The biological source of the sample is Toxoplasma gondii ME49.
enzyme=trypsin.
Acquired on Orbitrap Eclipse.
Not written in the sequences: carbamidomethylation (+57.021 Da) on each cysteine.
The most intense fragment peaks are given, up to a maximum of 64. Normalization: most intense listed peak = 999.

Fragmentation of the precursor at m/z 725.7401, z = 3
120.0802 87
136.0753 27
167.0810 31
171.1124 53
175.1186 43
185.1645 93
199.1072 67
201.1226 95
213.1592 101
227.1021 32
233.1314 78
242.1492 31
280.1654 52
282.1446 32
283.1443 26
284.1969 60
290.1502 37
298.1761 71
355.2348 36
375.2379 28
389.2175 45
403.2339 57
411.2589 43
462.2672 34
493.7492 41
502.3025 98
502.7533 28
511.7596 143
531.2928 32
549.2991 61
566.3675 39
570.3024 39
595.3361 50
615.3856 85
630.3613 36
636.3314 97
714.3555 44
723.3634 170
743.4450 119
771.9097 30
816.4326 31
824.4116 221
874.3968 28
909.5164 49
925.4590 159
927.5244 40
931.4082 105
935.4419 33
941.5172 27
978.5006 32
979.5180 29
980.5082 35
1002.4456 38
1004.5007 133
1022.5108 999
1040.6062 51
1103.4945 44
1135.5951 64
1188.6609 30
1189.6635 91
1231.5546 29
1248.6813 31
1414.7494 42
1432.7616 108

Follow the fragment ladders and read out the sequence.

The precursor sits at m/z 725.7401 with charge 3+, so the neutral mass is 2174.198 Da.

From a start of water plus a proton (19.018), the y ions read from the C-terminal end:
y1 175.1186: +156.1008 = R
y3 375.2379: +200.1193 = a gap consistent with L/I + S, or T + V
y4 462.2672: +87.0293 = S
y5 549.2991: +87.0319 = S
y6 636.3314: +87.0323 = S
y7 723.3634: +87.0320 = S
y8 824.4116: +101.0482 = T
y9 925.4590: +101.0474 = T
y10 1022.5108: +97.0518 = P
y11 1135.5951: +113.0843 = L/I
y12 1248.6813: +113.0862 = L/I
y14 1432.7616: +184.0803 = a gap consistent with P + S
Remaining mass between the last y ion and MH+: 742.44 = a gap, not read here

b series | from N-terminus | start H+ (1.007):
b2 213.1592: +212.1519 = a gap consistent with L/I + V
b3 284.1969: +71.0377 = A
b4 355.2348: +71.0379 = A
b5 502.3025: +147.0677 = F
b6 615.3856: +113.0831 = L/I
b7 743.4450: +128.0594 = Q
b9 927.5244: +184.0794 = a gap consistent with P + S
b10 1040.6062: +113.0818 = L/I

What the steps support is <212.1519>AAFLQ<184.0794>LLPTTSSSS<200.1193>R; they leave the rest open. Read L as L or I.

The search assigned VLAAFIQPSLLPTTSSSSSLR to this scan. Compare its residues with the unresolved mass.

Gap 212.1519 -> VL (212.152)
Gap 184.0794 -> PS (184.085)
Gap 200.1193 -> SL (200.116)
Total: 2174.195 Da calculated, 2174.198 Da from the precursor.

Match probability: 0.99
Marked peaks:
175.1186  y1+ +R
375.2379  y3+ +SL
462.2672  y4+ +S
549.2991  y5+ +S
636.3314  y6+ +S
723.3634  y7+ +S
824.4116  y8+ +T
925.4590  y9+ +T
1022.5108  y10+ +P
511.7596  y10++
1135.5951  y11+ +L
1248.6813  y12+ +L
1432.7616  y14+ +PS
213.1592  b2+ +VL
284.1969  b3+ +A
355.2348  b4+ +A
502.3025  b5+ +F
615.3856  b6+ +I
743.4450  b7+ +Q
927.5244  b9+ +PS
1040.6062  b10+ +L
531.2928  y5-H2O+
1004.5007  y10-H2O+
502.7533  y10-H2O++
1414.7494  y14-H2O+
771.9097  y15-H2O++
909.5164  b9-H2O+
185.1645  a2+
171.1124  internal-PT-CO
199.1072  internal-PT
201.1226  internal-SL
242.1492  internal-IQ
280.1654  internal-PSL-H2O
290.1502  internal-AAF
298.1761  internal-PSL
389.2175  internal-FIQ
403.2339  internal-LAAF
411.2589  internal-PSLL
120.0802  imm(F)